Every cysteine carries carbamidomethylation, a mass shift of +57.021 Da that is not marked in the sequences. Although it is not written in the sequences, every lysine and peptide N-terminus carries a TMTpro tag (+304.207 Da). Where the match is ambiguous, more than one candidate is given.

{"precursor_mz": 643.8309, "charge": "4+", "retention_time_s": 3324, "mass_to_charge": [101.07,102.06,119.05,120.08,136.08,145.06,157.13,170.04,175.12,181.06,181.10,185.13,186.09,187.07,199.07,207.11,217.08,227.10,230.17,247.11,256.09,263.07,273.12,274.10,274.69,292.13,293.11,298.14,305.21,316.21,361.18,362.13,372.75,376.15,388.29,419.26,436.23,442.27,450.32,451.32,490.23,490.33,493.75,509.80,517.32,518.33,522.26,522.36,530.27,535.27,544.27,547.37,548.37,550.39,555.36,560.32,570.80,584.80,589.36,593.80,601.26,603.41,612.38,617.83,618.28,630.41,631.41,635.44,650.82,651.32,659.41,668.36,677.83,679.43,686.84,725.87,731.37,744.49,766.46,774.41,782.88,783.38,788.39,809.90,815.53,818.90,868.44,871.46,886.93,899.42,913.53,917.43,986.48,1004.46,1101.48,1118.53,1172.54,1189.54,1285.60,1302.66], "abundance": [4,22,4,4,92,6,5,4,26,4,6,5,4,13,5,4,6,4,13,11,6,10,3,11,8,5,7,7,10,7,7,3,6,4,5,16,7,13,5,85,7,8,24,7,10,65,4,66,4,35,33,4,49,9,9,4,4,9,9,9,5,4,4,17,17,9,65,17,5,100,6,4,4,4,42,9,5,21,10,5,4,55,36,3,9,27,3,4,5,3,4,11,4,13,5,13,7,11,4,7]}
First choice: HLGGSDDTVDAYESGELAK
Posterior probability: 0.99
Next best: n/a
PTMs: only the fixed ones
Chemical formula: C98[13C]14H176N24[15N]4O40
Theoretical neutral mass: 2571.2950 Da
Error: -0.2 ppm
Share of listed intensity explained: 43%
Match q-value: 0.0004
Fragment matches: {"451.32": "y1", "522.36": "y2", "635.44": "y3", "442.27": "b1", "555.36": "b2", "612.38": "b3", "871.46": "b6", "436.23": "b6^2", "986.48": "b7", "493.75": "b7^2", "544.27": "b8^2", "593.80": "b9^2", "651.32": "b10^2", "686.84": "b11^2", "535.27": "b8-H2O^2", "584.80": "b9-H2O^2", "677.83": "b11-H2O^2", "256.09": "internal-ESG-H2O", "274.10": "internal-ESG", "102.06": "imm. E", "136.08": "imm. Y", "305.21": "intact tag"}

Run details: Sample organism: Arabidopsis thaliana. Experimental condition: material: seedlings; medium: MS solid medium. Digestion was done with trypsin. Mass spectrometer Q Exactive HF, fragmentation HCD.